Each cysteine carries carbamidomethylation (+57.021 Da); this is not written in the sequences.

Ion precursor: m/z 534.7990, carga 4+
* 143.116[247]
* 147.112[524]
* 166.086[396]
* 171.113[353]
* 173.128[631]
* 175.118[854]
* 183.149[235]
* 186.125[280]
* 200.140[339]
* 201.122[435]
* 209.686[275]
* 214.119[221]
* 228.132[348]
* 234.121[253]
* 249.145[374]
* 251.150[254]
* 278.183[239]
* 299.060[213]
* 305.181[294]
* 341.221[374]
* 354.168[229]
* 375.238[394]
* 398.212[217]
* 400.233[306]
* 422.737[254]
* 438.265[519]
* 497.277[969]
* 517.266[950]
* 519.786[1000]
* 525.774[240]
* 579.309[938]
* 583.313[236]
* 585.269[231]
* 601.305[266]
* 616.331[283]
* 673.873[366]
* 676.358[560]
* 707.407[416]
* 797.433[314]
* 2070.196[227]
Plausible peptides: {"EEIKPPPPPLPPHPATPPPK": "probable"}
Modified residues: none; Cleavages seen: 6 of 19; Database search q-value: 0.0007; Source protein: Glyceraldehyde-3-phosphate dehydrogenase, testis-specific (GAPDHS, O14556); Protein's organism: Homo sapiens; Precursor neutral mass: 2135.167 Da
Peak annotations: 147.112 y1, 341.221 y3, 171.113 y3++, 438.265 y4, 707.407 y7, 422.737 y8++, 519.786 y10++, 354.168 b3-H2O, 579.309 b5-H2O, 676.358 b6-H2O, 601.305 int(PPHPAT)

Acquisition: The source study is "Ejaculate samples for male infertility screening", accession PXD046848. The sample derives from Homo sapiens. Experimental condition: material: spermatozoa; clinical group: healthy normozoospermic fertile. Proteolytic enzyme: trypsin. Acquisition was done on Q Exactive HF.